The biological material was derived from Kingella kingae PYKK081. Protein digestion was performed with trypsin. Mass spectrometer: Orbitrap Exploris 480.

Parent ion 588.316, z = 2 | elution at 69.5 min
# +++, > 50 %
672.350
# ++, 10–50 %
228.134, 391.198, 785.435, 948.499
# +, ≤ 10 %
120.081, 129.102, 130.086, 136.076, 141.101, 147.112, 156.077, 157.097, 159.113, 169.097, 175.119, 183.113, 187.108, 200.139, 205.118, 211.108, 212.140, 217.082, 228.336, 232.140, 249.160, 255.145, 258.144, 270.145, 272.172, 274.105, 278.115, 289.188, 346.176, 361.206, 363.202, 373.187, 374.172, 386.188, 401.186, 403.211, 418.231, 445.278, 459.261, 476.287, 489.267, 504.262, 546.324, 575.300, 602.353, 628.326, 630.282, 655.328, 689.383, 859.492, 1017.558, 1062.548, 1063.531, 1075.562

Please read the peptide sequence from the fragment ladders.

The neutral mass is 1174.617 Da for the 2+ precursor at m/z 588.316.

y ladder as read from the C-terminus, with water plus a proton (19.018) as the base:
y1 175.119: +156.101 = R
y2 272.172: +97.053 = P
y3 403.211: +131.039 = M
y4 504.262: +101.051 = T
y5 575.300: +71.038 = A
y6 672.350: +97.050 = P
y7 785.435: +113.085 = L/I
y8 948.499: +163.064 = Y
y9 1062.548: +114.049 = N
From the final y ion to the full peptide (MH+): 113.08 = L/I

b series, reading in from the N-terminus, initial value a proton (1.007):
b2 228.134: +227.127 = a gap (could be A + R, or L/I + N, or Q + V, in either order)
b3 391.198: +163.064 = Y

The match is LNYLPATMPR (calculated mass 1174.617 Da). The steps do not tell L from I, so the letters chosen there are not shown by the ladders.

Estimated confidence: 99%
Matched peaks:
136.076  immonium Y
141.101  internal PA-CO
169.097  internal PA
175.119  y1
200.139  a2
211.108  b2-NH3
228.134  b2
255.145  y2-NH3
270.145  internal PAT
272.172  y2
278.115  internal NY
363.202  a3
373.187  b3-H2O
374.172  b3-NH3
386.188  y3-NH3
391.198  b3
401.186  internal PATM
403.211  y3
504.262  y4
575.300  y5
655.328  y6-NH3
672.350  y6
785.435  y7
948.499  y8
1062.548  y9